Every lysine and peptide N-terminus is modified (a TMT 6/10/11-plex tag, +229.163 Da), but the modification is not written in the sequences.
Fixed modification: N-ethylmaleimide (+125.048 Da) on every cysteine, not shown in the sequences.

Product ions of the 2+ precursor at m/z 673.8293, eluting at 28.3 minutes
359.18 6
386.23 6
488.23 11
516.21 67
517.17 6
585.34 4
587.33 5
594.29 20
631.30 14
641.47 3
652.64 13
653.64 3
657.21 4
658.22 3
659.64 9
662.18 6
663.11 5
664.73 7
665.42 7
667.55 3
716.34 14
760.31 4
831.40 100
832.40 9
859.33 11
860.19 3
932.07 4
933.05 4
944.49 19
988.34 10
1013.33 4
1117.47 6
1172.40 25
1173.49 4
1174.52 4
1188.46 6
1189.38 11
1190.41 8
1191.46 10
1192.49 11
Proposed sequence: EEVEDLCR - near certain
Elemental formula: C53[13C]4H92N13[15N]O21S
Precursor error: +4.0 ppm
Intensity explained: 68%
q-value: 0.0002
Observed mass: 1345.644 Da
Order not shown by the fragments: none
Assigned peaks: [(359.18, "b1"), (386.23, "y2-NH3"), (488.23, "b2"), (516.21, "y3"), (517.17, "y3 M+1"), (587.33, "b3"), (631.30, "y4"), (664.73, "precursor-H2O^2+"), (716.34, "b4"), (760.31, "y5"), (831.40, "b5"), (832.40, "b5 M+1"), (859.33, "y6"), (860.19, "y6 M+1"), (944.49, "b6"), (988.34, "y7"), (1172.40, "b7"), (1173.49, "b7 M+1")]

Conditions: The material is from Mus musculus. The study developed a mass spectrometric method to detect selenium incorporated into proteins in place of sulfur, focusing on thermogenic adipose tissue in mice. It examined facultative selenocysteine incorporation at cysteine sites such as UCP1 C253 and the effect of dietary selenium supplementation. The protease here was trypsin. Precursors were fragmented using CID; instrument: LTQ Orbitrap Velos. Fragment tolerance: 0.5 m/z.